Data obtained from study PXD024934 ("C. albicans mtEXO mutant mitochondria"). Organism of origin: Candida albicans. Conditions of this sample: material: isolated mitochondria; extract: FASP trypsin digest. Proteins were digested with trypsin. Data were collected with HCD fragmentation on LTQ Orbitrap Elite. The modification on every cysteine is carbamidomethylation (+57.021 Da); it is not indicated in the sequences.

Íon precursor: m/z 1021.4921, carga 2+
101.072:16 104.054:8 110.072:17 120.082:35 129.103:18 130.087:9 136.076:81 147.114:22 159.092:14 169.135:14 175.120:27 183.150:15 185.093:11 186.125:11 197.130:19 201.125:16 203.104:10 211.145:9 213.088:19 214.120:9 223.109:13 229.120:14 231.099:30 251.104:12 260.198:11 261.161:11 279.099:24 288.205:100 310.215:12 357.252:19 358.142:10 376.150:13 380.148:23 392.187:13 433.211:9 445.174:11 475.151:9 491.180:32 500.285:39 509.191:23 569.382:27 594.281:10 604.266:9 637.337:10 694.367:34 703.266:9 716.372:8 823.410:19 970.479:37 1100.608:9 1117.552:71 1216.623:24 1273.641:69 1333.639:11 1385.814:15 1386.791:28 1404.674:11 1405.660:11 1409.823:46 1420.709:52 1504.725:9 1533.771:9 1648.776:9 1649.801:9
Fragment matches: 175.120: y1+ +R, 288.205: y2+ +L, 500.285: y4+ +PD, 694.367: y6+ +GH, 823.410: y7+ +E, 970.479: y8+ +F, 1117.552: y9+ +F, 1216.623: y10+ +V, 1273.641: y11+ +G, 1420.709: y12+ +F, 231.099: b2+ +ET, 509.191: b4+ +YD, 213.088: b2-H2O+, 376.150: b3-H2O+, 491.180: b4-H2O+, 604.266: b5-H2O+, 203.104: a2+, 201.125: internal-DL-CO, 229.120: internal-DL, 251.104: internal-YD-CO, 261.161: internal-LF, 279.099: internal-YD, 380.148: internal-TYD, 392.187: internal-YDL, 433.211: internal-DLFG, 110.072: H immonium, 120.082: F immonium, 136.076: Y immonium
Best candidate: ETYDLFGVFFEGHPDLR
ID confidence: secure
Could also be: none close
PTMs: none | Explained intensity: 64% | Bond coverage: 12 of 16 | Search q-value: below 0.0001 | Source protein: NADH dehydrogenase [ubiquinone] iron-sulfur protein 3, mitochondrial (ALI1, A0A1D8PJ73) | Position in protein: 177-193 | Protein's organism: Candida albicans